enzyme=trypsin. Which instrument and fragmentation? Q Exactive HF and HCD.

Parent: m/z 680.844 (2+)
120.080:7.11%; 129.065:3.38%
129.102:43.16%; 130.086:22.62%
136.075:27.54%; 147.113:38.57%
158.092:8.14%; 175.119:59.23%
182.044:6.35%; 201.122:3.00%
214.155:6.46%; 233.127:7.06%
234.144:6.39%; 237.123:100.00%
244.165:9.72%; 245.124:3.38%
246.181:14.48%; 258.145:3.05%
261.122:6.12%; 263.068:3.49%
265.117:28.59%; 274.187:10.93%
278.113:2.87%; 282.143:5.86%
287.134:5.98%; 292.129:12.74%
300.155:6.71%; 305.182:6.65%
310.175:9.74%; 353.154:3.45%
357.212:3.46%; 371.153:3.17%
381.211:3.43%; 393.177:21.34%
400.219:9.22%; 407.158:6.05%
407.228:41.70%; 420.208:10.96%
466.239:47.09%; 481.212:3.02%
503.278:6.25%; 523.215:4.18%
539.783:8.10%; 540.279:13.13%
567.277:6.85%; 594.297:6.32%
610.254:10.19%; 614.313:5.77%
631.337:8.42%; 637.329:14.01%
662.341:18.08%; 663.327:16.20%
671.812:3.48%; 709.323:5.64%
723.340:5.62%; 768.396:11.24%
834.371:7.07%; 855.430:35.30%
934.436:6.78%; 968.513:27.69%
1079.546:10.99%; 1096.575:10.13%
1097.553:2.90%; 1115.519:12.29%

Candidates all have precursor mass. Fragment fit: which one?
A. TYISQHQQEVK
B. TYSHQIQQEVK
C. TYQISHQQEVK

Answer C: TYQISHQQEVK.

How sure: 0.99
Peak identities: {"147.113": "y1", "246.181": "y2", "503.278": "y4", "631.337": "y5", "768.396": "y6", "855.430": "y7", "968.513": "y8", "1096.575": "y9", "265.117": "b2", "393.177": "b3", "1115.519": "b9", "129.102": "y1-H2O", "130.086": "y1-NH3", "357.212": "y3-H2O", "614.313": "y5-NH3", "1079.546": "y9-NH3", "539.783": "y9-H2O^2+", "540.279": "y9-NH3^2+", "237.123": "a2", "201.122": "int IS", "292.129": "int YQ", "353.154": "int SHQ", "466.239": "int QISH", "481.212": "int SHQQ", "136.075": "imm(Y)"}